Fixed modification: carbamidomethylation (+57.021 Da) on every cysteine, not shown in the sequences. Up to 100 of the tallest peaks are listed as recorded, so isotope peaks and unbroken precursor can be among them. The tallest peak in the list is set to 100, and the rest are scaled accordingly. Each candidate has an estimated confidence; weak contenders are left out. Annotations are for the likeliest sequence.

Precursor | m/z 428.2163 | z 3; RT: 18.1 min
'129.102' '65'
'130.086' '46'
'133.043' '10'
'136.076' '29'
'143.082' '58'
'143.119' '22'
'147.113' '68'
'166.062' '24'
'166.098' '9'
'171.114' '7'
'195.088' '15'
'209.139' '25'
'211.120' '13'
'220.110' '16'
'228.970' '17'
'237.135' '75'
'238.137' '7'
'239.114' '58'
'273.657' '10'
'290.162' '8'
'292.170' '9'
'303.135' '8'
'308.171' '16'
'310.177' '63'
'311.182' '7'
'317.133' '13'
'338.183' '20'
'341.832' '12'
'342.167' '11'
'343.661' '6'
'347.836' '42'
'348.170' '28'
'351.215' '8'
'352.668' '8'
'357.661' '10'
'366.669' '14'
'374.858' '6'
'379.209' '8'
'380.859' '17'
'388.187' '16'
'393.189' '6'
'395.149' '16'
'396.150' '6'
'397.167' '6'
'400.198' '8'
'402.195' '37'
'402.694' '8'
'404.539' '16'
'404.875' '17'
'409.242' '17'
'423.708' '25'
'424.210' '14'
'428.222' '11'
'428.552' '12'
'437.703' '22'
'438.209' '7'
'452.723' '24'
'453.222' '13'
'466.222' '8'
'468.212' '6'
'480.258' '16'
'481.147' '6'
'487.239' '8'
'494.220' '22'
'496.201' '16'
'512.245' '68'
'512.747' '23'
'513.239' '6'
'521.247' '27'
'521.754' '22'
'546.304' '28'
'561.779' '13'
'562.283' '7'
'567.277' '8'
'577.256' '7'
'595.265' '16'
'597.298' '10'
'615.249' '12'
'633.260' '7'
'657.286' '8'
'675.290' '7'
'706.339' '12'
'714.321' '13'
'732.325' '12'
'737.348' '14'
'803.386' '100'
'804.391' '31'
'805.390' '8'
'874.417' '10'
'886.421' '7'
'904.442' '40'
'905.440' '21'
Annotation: 147.113 y1+ +K, 310.177 y2+ +Y, 409.242 y3+ +V, 546.304 y4+ +H, 273.657 y4++, 706.339 y5+ +C, 803.386 y6+ +P, 402.195 y6++, 904.442 y7+ +T, 452.723 y7++, 521.247 y8++ +H, 347.836 y8+++, 380.859 y9+++ +V, 404.539 y10+++ +A, 143.082 b2+ +AA, 379.209 b4+ +VH, 480.258 b5+ +T, 737.348 b7+ +PC, 437.703 b8++ +H, 487.239 b9++ +V, 129.102 y1-H2O+, 130.086 y1-NH3+, 886.421 y7-H2O+, 512.245 y8-H2O++, 561.779 y9-H2O++, 597.298 y10-H2O++, 351.215 a4+, 143.119 int. AV-CO, 171.114 int. AV, 209.139 int. VH-CO, 211.120 int. HT-CO, 237.135 int. VH, 239.114 int. HT, 308.171 int. AVH, 338.183 int. VHT, 395.149 int. PCH, 397.167 int. CHV, 400.198 int. HVY, 494.220 int. PCHV, 496.201 int. HTPC, 657.286 int. PCHVY, 133.043 imm. C(cam), 136.076 imm. Y, 238.137 int. VH iso1, 311.182 y2+ iso1, 348.170 y8+++ iso1, 396.150 int. PCH iso1, 402.694 y6++ iso1, 404.875 y10+++ iso1, 438.209 b8++ iso1, 453.222 y7++ iso1, 512.747 y8-H2O++ iso1, 521.754 y8++ iso1, 562.283 y9-H2O++ iso1, 804.391 y6+ iso1, 805.390 y6+ iso2, 905.440 y7+ iso1
Proposed peptides:
1) AAVHTPCHVYK 99%
Modifications: only the fixed ones
Calculated monoisotopic mass: 1281.6288 Da
Precursor error: -1.4 ppm
Bond coverage: 10 of 10
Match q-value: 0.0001

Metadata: Sample details: organism: Metallosphaera javensis; material: whole cells; treatment: none (host monoculture). Proteolytic enzyme: trypsin. Instrument: Orbitrap Exploris 480 (fragmentation by HCD).